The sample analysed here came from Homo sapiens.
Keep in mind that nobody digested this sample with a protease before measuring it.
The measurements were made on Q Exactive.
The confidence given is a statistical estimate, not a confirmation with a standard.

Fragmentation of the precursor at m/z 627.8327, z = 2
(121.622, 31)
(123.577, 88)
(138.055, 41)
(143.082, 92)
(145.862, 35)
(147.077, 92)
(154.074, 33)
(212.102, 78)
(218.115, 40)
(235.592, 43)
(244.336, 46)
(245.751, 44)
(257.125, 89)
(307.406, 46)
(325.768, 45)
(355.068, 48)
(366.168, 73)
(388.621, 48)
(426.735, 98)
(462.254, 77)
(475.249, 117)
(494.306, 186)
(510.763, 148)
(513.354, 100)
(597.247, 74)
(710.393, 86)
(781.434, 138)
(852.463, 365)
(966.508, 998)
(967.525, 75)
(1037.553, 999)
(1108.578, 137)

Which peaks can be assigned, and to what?
b11+	1037.553
b10+	966.508
b9+	852.463
b11-NH3++	510.763
b8+	781.434
b12+	1108.578
b10-NH3++	475.249
b9++	426.735
int AA	143.082
y2+	147.077
int AAN	257.125
b7+	710.393
b2+	212.102
y3+	218.115

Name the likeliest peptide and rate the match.
NPAVRTAAANAAAG
Assignment confidence: 0.99